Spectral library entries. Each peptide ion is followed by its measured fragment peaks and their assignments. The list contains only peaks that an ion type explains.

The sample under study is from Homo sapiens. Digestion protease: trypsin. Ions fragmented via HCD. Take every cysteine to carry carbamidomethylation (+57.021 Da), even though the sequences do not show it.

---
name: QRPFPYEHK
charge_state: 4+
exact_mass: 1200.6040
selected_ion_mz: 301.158
mz_values: [110.072, 120.081, 129.102, 130.086, 136.076, 147.114, 249.098, 266.160, 267.109, 268.141, 284.172, 328.164, 337.169, 365.194, 395.206, 430.174, 512.265, 576.277, 673.331]
intensity_values: [352, 739, 127, 53, 146, 87, 77, 101, 125, 1000, 157, 142, 349, 520, 129, 108, 667, 334, 97]
ann: ["immonium H", "immonium F", "y1-H2O", "y1-NH3", "immonium Y", "y1", "int. EH-H2O", "y2-H2O", "int. EH", "b2-NH3", "y2", "y5-H2O++", "y5++", "b3-NH3", "b6++", "int. YEH", "b4-NH3", "y4", "y5"]
Match probability: 99%